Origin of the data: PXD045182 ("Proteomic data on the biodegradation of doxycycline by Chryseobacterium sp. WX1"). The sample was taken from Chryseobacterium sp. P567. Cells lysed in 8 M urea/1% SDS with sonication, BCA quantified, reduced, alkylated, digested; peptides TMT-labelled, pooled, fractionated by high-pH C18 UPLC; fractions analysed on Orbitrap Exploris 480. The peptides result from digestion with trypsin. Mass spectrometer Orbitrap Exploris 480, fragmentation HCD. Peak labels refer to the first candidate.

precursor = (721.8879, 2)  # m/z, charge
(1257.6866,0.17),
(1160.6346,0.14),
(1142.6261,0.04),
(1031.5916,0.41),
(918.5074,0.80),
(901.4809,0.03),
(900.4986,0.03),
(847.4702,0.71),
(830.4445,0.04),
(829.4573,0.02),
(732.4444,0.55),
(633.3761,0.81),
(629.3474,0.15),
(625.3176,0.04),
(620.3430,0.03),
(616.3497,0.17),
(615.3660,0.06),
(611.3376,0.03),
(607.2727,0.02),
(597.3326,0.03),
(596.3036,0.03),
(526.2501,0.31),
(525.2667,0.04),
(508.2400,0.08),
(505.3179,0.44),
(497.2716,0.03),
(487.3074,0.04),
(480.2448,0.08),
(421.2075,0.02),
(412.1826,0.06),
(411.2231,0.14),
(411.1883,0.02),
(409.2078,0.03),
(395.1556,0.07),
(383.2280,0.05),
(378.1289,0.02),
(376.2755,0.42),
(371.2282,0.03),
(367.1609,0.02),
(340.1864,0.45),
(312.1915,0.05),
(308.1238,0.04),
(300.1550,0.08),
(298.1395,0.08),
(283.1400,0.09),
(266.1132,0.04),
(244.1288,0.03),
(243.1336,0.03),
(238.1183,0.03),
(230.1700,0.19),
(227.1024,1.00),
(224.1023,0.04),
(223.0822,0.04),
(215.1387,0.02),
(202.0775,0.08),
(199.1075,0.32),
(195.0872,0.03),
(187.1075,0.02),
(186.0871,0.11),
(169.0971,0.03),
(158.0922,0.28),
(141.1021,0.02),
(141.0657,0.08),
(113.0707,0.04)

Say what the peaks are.
376.28 -> y1+, 505.32 -> y2+, 633.38 -> y3+, 732.44 -> y4+, 847.47 -> y5+, 918.51 -> y6+, 1031.59 -> y7+, 1160.63 -> y8+, 1257.69 -> y9+, 629.35 -> y9++, 186.09 -> b2+, 283.14 -> b3+, 412.18 -> b4+, 525.27 -> b5+, 596.30 -> b6+, 487.31 -> y2-H2O+, 615.37 -> y3-H2O+, 616.35 -> y3-NH3+, 829.46 -> y5-H2O+, 830.44 -> y5-NH3+, 900.50 -> y6-H2O+, 901.48 -> y6-NH3+, 1142.63 -> y8-H2O+, 620.34 -> y9-H2O++, 266.11 -> b3-NH3+, 395.16 -> b4-NH3+, 508.24 -> b5-NH3+, 158.09 -> a2+, 497.27 -> a5+, 141.10 -> internal AP-CO, 169.10 -> internal AP, 199.11 -> internal PE-CO, 215.14 -> internal EL-CO, 227.10 -> internal PE, 243.13 -> internal EL, 298.14 -> internal APE, 300.16 -> internal LAD, 340.19 -> internal PEL, 411.22 -> internal APEL, 526.25 -> internal PELAD, 625.32 -> internal PELADV, 230.17 -> cleaved tag

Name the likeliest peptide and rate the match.
#1 NAPELADVQEK[TMT6plex] 99%

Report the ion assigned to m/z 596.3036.
That peak, m/z 596.3036, is b6+: the first 6 residues (NAPELA), charge 1+.

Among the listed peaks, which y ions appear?
y1, y2, y3, y4, y5, y6, y7, y8 and y9.

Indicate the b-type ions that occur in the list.
b2, b3, b4, b5 and b6.

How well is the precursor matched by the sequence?
Calculated m/z 721.8881 implies an error of -0.2 ppm.